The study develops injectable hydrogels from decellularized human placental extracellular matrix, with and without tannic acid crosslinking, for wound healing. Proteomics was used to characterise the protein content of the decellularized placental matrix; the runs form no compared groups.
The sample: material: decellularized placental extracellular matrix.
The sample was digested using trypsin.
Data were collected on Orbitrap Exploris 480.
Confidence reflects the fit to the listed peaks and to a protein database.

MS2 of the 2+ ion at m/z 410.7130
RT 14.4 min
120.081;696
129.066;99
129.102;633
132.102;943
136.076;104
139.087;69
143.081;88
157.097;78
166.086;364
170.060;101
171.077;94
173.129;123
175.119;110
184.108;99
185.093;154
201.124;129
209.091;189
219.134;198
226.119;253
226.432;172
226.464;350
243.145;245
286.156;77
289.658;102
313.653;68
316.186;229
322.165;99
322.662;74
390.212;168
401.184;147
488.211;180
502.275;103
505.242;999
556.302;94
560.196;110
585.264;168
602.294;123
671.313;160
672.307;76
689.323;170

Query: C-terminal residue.
Leucine or isoleucine, symbol L/I.

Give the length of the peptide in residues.
It has 7 residues.

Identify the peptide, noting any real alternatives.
{"NKFDPSL": "firm, 98%"}

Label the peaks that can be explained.
b4 = 505.242 | y1 = 132.102 | imm(F) = 120.081 | b2-NH3 = 226.119 | b2 = 243.145 | y3 = 316.186 | y2 = 219.134 | b4-NH3 = 488.211 | b6 = 689.323 | b3 = 390.212 | b5-NH3 = 585.264 | b6-H2O = 671.313 | internal-PS = 185.093 | y2-H2O = 201.124 | b5 = 602.294 | internal-PS-CO = 157.097

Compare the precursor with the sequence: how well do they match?
A theoretical m/z of 410.7136 puts the error at -1.5 ppm.

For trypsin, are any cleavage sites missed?
missed=1; after K2.

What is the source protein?
Alpha-2-antiplasmin (SERPINF2, P08697), residues 243 to 249.

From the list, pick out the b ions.
b2, b3, b4, b5 and b6.